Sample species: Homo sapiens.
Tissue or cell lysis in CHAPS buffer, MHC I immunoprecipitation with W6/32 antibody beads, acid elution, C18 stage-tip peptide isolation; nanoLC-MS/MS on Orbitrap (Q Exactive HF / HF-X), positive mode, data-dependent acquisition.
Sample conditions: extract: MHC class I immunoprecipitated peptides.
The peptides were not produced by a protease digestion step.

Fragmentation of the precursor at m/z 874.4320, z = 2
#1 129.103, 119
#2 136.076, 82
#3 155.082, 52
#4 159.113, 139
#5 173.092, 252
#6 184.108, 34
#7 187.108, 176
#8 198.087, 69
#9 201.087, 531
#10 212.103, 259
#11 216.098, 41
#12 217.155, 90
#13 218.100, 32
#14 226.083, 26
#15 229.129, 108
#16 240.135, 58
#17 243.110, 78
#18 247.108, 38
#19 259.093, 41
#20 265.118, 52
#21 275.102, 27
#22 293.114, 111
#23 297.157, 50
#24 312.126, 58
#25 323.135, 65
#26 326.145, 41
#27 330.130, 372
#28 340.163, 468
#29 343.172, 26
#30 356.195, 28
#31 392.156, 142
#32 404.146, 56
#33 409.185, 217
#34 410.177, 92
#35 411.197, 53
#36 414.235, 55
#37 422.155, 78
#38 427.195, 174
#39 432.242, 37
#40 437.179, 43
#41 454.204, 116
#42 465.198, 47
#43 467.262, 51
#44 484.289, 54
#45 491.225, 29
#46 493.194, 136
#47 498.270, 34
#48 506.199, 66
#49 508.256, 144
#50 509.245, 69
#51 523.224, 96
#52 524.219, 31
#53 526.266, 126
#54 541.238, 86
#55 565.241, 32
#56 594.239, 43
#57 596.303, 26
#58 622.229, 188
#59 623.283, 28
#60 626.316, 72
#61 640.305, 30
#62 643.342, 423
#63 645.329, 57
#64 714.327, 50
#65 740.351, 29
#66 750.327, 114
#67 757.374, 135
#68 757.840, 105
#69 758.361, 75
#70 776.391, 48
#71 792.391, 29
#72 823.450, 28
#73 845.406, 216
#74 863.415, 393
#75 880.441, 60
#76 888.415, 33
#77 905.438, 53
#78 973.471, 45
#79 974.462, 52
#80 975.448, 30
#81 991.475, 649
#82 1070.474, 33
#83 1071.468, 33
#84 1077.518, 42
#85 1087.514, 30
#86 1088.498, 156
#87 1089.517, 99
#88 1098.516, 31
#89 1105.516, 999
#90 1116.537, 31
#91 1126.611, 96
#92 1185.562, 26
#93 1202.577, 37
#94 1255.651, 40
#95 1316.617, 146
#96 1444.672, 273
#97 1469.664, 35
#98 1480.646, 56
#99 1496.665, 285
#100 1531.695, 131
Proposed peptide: AEEYEKLQNPNQSVV
Certainty: confident
Modified residues: none; Matched intensity: 73%; Bonds covered: 12 of 14; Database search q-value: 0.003; Organism: Homo sapiens
Labelled peaks:
136.076	imm(Y)
159.113	internal SV-CO
173.092	a2
184.108	internal NP-CO
187.108	internal SV
198.087	internal QS-H2O
201.087	b2
212.103	internal NP
216.098	internal QS
217.155	y2
243.110	internal QN
259.093	internal EE
265.118	internal EY-CO
275.102	internal EY-H2O
293.114	internal EY
326.145	internal NPN
330.130	b3
340.163	internal QNP
356.195	internal LQN
404.146	internal EEY-H2O
414.235	y4-H2O
422.155	internal EEY
427.195	internal PNQS
432.242	y4
454.204	internal QNPN
465.198	a4
484.289	internal KLQN
493.194	b4
594.239	a5
622.229	b5
626.316	y6-NH3
643.342	y6
714.327	b12-NH3 2+
740.351	y7-NH3
750.327	b6
757.374	y7
757.840	b13-NH3 2+
845.406	b7-H2O
863.415	b7
973.471	b8-H2O
974.462	b8-NH3
991.475	b8
1077.518	a9
1087.514	b9-H2O
1088.498	b9-NH3
1105.516	b9
1126.611	y10
1185.562	b10-NH3
1202.577	b10
1255.651	y11
1316.617	b11
1444.672	b12
1531.695	b13